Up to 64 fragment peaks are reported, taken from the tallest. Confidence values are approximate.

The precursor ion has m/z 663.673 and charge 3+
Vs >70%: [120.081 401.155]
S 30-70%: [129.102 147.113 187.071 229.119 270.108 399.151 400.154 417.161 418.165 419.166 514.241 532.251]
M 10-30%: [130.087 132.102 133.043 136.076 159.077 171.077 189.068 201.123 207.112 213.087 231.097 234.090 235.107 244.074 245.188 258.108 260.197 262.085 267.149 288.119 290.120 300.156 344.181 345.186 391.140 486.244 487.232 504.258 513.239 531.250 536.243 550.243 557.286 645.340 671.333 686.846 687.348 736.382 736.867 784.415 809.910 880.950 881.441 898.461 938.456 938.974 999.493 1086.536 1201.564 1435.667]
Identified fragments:
y_1 +K 147.113
y_2 +I 260.197
y_11++ 686.846
y_12++ +V 736.382
y_13++ +F 809.910
y_15++ +AA 880.950
y_16++ +D 938.456
b_2 +ID 229.119
b_3 +A 300.156
y_1-H2O 129.102
y_1-NH3 130.087
a_2 201.123
imm(F) 120.081
imm(C(cam)) 133.043
y_11++ M+1 687.348
Peptide call: IDAAFVC(+57.02)EDHHIAHLIK (prob. 95%)
Modified residues: carbamidomethylation on C7
Chemical formula: C89H137N25O25S
Intensity explained: 25%
Bond coverage: 8 of 16
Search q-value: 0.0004
Precursor neutral mass: 1987.997 Da
Termini: one end was not made by the enzyme

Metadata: Organism of origin: Dicentrarchus labrax. The sample: material: blood serum. The peptides come from proteins digested with trypsin. Source instrument: Orbitrap Exploris 480.